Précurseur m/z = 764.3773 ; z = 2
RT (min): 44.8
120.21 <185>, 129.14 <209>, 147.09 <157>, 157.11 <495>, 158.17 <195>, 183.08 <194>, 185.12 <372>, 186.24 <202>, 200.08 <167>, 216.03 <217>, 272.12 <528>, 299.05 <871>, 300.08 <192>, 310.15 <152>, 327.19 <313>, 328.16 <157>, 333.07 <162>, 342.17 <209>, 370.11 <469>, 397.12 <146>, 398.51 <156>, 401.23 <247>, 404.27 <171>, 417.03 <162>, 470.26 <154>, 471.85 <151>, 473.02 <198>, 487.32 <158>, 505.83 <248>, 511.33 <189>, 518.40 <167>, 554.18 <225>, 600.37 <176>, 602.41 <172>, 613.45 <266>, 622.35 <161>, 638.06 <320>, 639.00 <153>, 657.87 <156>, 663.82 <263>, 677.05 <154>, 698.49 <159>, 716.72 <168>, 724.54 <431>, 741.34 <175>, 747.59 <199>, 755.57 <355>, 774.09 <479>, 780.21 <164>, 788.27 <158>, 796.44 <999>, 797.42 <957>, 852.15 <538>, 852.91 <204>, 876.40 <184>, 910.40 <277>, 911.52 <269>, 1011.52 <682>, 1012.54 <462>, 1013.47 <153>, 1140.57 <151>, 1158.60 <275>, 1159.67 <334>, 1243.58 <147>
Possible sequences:
1. ALNAFTNPSTNSYK, probability 99%
Mods: none
Formula: C67H102N18O23
Monoisotopic mass: 1526.7365 Da
Explained intensity: 39%
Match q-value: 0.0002
Protein: Glutamine synthetase (glnA, A0A1S1P5A7)
Order not shown by the fragments: A1-L2, P8-T10
Matched peaks:
120.21 <185> [imm F], 129.14 <209> [y1-H2O], 147.09 <157> [y1], 157.11 <495> [a2], 158.17 <195> [none], 183.08 <194> [none], 185.12 <372> [b2], 186.24 <202> [none], 200.08 <167> [none], 216.03 <217> [none], 272.12 <528> [none], 299.05 <871> [b3], 300.08 <192> [none], 310.15 <152> [y2], 327.19 <313> [none], 328.16 <157> [none], 333.07 <162> [none], 342.17 <209> [a4], 370.11 <469> [b4], 397.12 <146> [y3], 398.51 <156> [none], 401.23 <247> [none], 404.27 <171> [none], 417.03 <162> [none], 470.26 <154> [none], 471.85 <151> [none], 473.02 <198> [none], 487.32 <158> [none], 505.83 <248> [none], 511.33 <189> [y4], 518.40 <167> [none], 554.18 <225> [none], 600.37 <176> [b6-H2O], 602.41 <172> [none], 613.45 <266> [none], 622.35 <161> [none], 638.06 <320> [none], 639.00 <153> [none], 657.87 <156> [none], 663.82 <263> [none], 677.05 <154> [none], 698.49 <159> [none], 716.72 <168> [none], 724.54 <431> [none], 741.34 <175> [none], 747.59 <199> [none], 755.57 <355> [parent-H2O^2], 774.09 <479> [none], 780.21 <164> [none], 788.27 <158> [none], 796.44 <999> [y7], 797.42 <957> [none], 852.15 <538> [none], 852.91 <204> [none], 876.40 <184> [none], 910.40 <277> [y8], 911.52 <269> [none], 1011.52 <682> [y9], 1012.54 <462> [y9 13C], 1013.47 <153> [none], 1140.57 <151> [y10-H2O], 1158.60 <275> [y10], 1159.67 <334> [none], 1243.58 <147> [none]

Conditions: Biological source: Methylorubrum extorquens PA1. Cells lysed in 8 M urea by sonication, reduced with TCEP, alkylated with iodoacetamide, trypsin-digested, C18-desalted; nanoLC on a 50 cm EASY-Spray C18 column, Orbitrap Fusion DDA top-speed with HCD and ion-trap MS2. Recorded for this sample: strain: PA1; material: bacterial cells; setting: in planta (Arabidopsis thaliana phyllosphere). Digestion protease: trypsin. These are HCD spectra acquired on Orbitrap Fusion. The fragment scans are low resolution (about ±0.5 m/z).